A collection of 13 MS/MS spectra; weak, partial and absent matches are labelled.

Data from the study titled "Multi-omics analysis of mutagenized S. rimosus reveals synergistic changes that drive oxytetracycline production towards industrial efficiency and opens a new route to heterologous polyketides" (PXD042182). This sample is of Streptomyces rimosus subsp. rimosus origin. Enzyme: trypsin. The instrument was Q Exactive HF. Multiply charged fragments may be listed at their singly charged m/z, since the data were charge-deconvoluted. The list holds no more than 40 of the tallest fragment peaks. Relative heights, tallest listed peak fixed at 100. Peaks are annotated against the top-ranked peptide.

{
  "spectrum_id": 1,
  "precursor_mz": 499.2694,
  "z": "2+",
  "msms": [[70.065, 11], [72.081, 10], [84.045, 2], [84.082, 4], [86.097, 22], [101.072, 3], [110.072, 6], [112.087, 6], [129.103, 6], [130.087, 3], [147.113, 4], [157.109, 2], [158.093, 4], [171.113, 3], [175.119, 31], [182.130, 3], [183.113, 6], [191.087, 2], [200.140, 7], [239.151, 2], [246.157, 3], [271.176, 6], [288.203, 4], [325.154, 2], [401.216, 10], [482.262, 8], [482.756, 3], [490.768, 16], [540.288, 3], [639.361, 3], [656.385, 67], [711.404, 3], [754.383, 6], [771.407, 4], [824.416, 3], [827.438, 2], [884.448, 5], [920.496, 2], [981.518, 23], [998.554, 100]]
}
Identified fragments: 175.119 -> y1; 827.438 -> y7; 884.448 -> y8; 171.113 -> b2; 157.109 -> y1-18; 158.093 -> y1-17; 86.097 -> immonium L/I; 112.087 -> immonium R-17
Assignment: IGSSTITYR
Assignment confidence: 90%
PTMs: none
Taxon: Streptomyces rimosus

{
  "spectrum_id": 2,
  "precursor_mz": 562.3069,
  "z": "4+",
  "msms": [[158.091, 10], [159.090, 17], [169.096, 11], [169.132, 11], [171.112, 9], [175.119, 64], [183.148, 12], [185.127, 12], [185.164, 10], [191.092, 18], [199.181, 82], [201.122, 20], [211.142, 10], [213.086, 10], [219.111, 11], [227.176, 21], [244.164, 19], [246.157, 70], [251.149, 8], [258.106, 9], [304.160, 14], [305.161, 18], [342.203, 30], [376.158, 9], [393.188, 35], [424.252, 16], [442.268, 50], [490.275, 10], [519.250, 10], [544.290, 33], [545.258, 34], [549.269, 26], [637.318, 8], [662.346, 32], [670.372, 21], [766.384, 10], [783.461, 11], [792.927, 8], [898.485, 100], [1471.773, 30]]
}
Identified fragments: 1471.773 -> y13; 792.927 -> y14^2+; 549.269 -> b5; 662.346 -> b6; 169.096 -> b2-17
Assignment: KGAEYLLGPTHEEIFTLTVK
Assignment confidence: 60%

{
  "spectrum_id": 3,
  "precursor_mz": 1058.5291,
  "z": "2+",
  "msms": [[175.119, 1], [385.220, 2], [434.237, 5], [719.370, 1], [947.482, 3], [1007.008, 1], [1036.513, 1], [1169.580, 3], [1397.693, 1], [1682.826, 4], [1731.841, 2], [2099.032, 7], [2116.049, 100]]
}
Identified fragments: 175.119 -> y1; 434.237 -> y4; 719.370 -> y7; 947.482 -> y9; 1731.841 -> y17; 385.220 -> b3; 1169.580 -> b11; 1397.693 -> b13; 1682.826 -> b16; 2116.049 -> prec
Assignment: RVEPALTEGTDVEGLDASTR
Assignment confidence: 90%
PTMs: none
Taxon: Streptomyces rimosus

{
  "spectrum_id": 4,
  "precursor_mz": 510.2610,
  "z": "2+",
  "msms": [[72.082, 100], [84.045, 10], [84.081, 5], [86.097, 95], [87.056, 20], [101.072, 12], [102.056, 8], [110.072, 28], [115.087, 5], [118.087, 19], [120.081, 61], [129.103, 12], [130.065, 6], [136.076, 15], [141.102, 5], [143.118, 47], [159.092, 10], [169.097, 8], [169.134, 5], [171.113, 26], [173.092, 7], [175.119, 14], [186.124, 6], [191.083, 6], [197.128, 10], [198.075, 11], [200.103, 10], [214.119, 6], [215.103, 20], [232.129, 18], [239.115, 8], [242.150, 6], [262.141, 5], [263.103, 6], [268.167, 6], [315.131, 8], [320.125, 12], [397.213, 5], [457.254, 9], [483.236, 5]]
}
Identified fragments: 118.087 -> y1; 232.129 -> y2; 171.113 -> b2; 242.150 -> b3; 214.119 -> y2-18; 215.103 -> y2-17; 143.118 -> a2; 200.103 -> int. AQ; 263.103 -> int. DF; 315.131 -> int. AQD; 320.125 -> int. DFG; 72.082 -> immonium V; 84.045 -> immonium Q-17; 86.097 -> immonium L/I; 87.056 -> immonium N; 101.072 -> immonium Q; 120.081 -> immonium F
Assignment: GIAQDFGVNV
Assignment confidence: 90%
PTMs: none
Taxon: Streptomyces rimosus

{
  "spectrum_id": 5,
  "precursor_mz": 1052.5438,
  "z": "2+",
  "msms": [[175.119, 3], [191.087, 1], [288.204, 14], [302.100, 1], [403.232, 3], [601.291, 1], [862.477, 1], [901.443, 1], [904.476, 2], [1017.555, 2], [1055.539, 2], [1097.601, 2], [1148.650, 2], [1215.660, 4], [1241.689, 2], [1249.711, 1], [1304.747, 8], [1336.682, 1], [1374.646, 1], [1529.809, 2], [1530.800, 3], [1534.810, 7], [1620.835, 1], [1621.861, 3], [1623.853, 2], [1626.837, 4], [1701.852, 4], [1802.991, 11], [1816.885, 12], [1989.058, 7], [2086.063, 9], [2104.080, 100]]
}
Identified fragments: 175.119 -> y1; 288.204 -> y2; 403.232 -> y3; 1148.650 -> y10; 1304.747 -> y11; 1802.991 -> y17; 1989.058 -> y19; 302.100 -> b3; 1336.682 -> b14; 1701.852 -> b17; 1816.885 -> b18; 1529.809 -> y14-18; 1530.800 -> y14-17; 2104.080 -> prec
Assignment: DADIAAGADRPLAVHLDDLR
Assignment confidence: 90%
PTMs: none
Taxon: Streptomyces rimosus

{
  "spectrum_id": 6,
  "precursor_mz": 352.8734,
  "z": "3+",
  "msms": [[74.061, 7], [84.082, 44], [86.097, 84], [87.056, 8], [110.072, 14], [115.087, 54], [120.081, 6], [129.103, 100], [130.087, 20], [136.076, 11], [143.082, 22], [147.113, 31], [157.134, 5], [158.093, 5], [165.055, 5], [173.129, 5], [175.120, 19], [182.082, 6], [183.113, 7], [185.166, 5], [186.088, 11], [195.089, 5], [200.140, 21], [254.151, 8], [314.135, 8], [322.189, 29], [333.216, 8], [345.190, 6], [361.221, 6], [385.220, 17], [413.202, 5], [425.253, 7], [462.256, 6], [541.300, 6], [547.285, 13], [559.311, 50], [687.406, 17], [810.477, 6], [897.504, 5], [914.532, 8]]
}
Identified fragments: 147.113 -> y1; 74.061 -> y1^2+; 333.216 -> y3; 462.256 -> y4; 559.311 -> y5; 687.406 -> y6; 914.532 -> y8; 143.082 -> b2; 129.103 -> y1-18; 130.087 -> y1-17; 541.300 -> y5-18; 897.504 -> y8-17; 115.087 -> a2; 158.093 -> int. AN-28; 186.088 -> int. AN; 314.135 -> int. PES; 413.202 -> int. PESV; 84.082 -> immonium K-17; 86.097 -> immonium L/I; 87.056 -> immonium N
Assignment: AANLKPESVK
Assignment confidence: 99%
PTMs: none
Taxon: Streptomyces rimosus

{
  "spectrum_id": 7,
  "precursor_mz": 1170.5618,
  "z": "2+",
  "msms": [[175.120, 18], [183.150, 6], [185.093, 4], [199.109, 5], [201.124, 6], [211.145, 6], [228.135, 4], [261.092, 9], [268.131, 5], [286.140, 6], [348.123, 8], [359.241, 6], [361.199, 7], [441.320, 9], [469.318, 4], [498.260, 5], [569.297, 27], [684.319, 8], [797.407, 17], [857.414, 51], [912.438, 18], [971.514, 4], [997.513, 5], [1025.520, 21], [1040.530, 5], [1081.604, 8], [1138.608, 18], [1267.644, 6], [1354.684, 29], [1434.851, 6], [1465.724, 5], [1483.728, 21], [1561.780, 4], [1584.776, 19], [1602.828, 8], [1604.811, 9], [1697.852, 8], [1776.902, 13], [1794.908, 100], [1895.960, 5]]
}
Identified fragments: 175.120 -> y1; 361.199 -> y2; 498.260 -> y3; 569.297 -> y4; 684.319 -> y5; 797.407 -> y6; 912.438 -> y7; 1025.520 -> y8; 1138.608 -> y9; 1267.644 -> y10; 1354.684 -> y11; 1483.728 -> y12; 1584.776 -> y13; 1697.852 -> y14; 1794.908 -> y15; 1895.960 -> y16; 1040.530 -> y18^2+; 261.092 -> b2; 348.123 -> b3; 857.414 -> b8; 1465.724 -> y12-18; 1776.902 -> y15-18; 183.150 -> int. PL-28; 185.093 -> int. SP; 199.109 -> int. PT; 211.145 -> int. PL; 268.131 -> int. SPT-18; 286.140 -> int. SPT
Assignment: MESPTPLTESELLDLDAHWR
Assignment confidence: 99%
PTMs: none
Taxon: Streptomyces rimosus

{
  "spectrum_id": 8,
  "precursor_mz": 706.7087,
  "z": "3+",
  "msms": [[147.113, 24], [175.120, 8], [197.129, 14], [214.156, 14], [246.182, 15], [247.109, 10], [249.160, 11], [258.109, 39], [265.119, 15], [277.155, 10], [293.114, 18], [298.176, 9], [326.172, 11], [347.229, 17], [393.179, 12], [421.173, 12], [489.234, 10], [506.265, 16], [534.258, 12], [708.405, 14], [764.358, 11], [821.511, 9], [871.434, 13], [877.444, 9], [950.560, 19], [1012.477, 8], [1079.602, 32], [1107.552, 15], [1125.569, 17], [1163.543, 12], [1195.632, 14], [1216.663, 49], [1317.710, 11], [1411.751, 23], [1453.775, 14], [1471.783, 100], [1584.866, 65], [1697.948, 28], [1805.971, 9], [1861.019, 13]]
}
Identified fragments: 147.113 -> y1; 246.182 -> y2; 347.229 -> y3; 821.511 -> y7; 950.560 -> y8; 1079.602 -> y9; 1216.663 -> y10; 1317.710 -> y11; 1471.783 -> y13; 1584.866 -> y14; 1697.948 -> y15; 1861.019 -> y16; 258.109 -> b3; 421.173 -> b4; 534.258 -> b5; 1453.775 -> y13-18; 877.444 -> b16-18^2+; 393.179 -> a4; 506.265 -> a5; 249.160 -> int. YL-28; 265.119 -> int. EY-28; 277.155 -> int. YL; 293.114 -> int. EY
Assignment: GAEYLLGPTHEEIFTLTVK
Assignment confidence: 99%
PTMs: none
Taxon: Streptomyces rimosus

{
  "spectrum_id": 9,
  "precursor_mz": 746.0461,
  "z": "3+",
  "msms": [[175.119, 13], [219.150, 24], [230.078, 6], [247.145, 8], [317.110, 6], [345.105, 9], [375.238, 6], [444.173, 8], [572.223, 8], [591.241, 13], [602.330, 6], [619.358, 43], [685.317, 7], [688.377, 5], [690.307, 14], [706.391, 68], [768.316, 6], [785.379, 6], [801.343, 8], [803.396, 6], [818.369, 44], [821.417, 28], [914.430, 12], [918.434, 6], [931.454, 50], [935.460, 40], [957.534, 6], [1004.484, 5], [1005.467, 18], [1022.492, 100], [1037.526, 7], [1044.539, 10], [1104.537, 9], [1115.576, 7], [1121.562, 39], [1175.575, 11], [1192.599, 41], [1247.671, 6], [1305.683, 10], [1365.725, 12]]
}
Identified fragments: 175.119 -> y1; 375.238 -> y3; 619.358 -> y5; 706.391 -> y6; 821.417 -> y7; 935.460 -> y8; 1022.492 -> y9; 1121.562 -> y10; 1192.599 -> y11; 1305.683 -> y12; 247.145 -> b2; 591.241 -> b5; 690.307 -> b6; 818.369 -> b7; 931.454 -> b8; 1044.539 -> b9; 1115.576 -> b10; 602.330 -> y5-17; 688.377 -> y6-18; 918.434 -> y8-17; 1004.484 -> y9-18; 1005.467 -> y9-17; 1104.537 -> y10-17; 1175.575 -> y11-17; 801.343 -> b7-17; 914.430 -> b8-17; 219.150 -> a2; 230.078 -> int. ND; 317.110 -> int. SND; 345.105 -> int. NDD; 444.173 -> int. VNDD
Assignment: FVNDDVQLLAVSNDSPFSLR
Assignment confidence: 99%
PTMs: none
Taxon: Streptomyces rimosus

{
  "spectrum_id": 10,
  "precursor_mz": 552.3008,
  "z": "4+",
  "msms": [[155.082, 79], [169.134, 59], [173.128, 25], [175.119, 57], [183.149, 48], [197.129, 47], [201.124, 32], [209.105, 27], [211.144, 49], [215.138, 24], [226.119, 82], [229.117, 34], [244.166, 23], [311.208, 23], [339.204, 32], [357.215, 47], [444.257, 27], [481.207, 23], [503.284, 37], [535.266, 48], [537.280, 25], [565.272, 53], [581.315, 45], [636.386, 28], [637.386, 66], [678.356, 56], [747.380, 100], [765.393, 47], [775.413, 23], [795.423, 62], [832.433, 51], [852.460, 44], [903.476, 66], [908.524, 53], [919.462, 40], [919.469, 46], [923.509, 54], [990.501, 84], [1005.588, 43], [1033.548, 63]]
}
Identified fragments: 175.119 -> y1; 444.257 -> y4; 581.315 -> y5; 852.460 -> y8; 923.509 -> y9; 1033.548 -> y10-18
Assignment: ENLELTVAATLQASALHTAPR
Assignment confidence: 90%
PTMs: none
Taxon: Streptomyces rimosus

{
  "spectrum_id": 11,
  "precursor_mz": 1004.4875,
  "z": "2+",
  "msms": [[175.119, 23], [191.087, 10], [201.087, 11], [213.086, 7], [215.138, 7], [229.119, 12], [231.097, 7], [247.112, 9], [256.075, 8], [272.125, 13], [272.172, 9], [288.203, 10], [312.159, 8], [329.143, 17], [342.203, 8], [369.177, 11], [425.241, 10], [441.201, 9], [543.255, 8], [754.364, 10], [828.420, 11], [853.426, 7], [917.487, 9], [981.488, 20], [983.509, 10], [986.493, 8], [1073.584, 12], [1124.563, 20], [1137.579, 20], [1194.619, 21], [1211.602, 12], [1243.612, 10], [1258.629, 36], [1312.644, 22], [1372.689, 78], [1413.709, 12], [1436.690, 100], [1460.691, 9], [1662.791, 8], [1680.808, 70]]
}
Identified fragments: 175.119 -> y1; 754.364 -> y6; 853.426 -> y7; 981.488 -> y8; 1137.579 -> y10; 1436.690 -> y13; 229.119 -> b2; 342.203 -> b3; 917.487 -> y8-64; 1073.584 -> y10-64; 1372.689 -> y13-64; 425.241 -> b4-18; 272.125 -> int. DGV
Assignment: LDLTEPSDGVQVM[+15.9949]TMVTR
Assignment confidence: 45%
Alternative assignments: LDLTEPSDGVQVMTM[+15.9949]VTR (45%)
Taxon: Streptomyces rimosus

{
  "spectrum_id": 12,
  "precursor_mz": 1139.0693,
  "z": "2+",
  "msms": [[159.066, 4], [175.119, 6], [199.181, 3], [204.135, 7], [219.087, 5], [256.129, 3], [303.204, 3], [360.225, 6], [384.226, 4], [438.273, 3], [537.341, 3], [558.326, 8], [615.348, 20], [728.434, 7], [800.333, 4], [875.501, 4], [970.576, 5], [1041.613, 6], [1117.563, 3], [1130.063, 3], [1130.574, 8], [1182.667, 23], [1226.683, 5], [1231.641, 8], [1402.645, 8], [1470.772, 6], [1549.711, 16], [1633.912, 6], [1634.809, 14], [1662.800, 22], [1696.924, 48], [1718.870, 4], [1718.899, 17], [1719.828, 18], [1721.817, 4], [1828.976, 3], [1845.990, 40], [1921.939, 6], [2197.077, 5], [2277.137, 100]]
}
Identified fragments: 204.135 -> y2; 303.204 -> y3; 360.225 -> y4; 558.326 -> y6; 615.348 -> y7; 728.434 -> y8; 875.501 -> y9; 1633.912 -> y16; 1845.990 -> y18; 800.333 -> b8; 1402.645 -> b14; 1549.711 -> b15; 1662.800 -> b16; 1719.828 -> b17; 970.576 -> y10-18; 1828.976 -> y18-17; 1634.809 -> a16; 1130.063 -> prec-18^2+; 2277.137 -> prec; 256.129 -> int. PTG; 1130.574 -> prec-18^2+ isotope
Assignment: AGMGDPDRPTGSFLFLGPTGVGK
Assignment confidence: 90%
PTMs: none
Taxon: Streptomyces rimosus

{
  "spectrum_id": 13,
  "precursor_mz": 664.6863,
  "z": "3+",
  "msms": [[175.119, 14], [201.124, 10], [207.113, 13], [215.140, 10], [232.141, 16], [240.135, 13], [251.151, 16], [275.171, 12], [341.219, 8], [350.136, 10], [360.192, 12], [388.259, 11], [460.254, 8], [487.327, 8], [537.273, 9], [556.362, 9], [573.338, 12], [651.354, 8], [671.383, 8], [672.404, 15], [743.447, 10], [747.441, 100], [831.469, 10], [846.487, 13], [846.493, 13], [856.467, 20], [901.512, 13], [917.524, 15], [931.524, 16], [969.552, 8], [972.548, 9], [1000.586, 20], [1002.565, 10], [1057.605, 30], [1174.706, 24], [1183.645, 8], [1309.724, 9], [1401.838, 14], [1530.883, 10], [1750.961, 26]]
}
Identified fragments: 275.171 -> y3; 388.259 -> y4; 487.327 -> y5; 747.441 -> y7; 1000.586 -> y10; 1057.605 -> y11; 201.124 -> y2-17; 240.135 -> b3-18; 341.219 -> int. VIGA; 360.192 -> int. VPY
Assignment: GSLSGTLATM[+15.9949]GPGVPYVIGAK
Assignment confidence: 90%
PTMs: oxidation on M10
Taxon: Streptomyces rimosus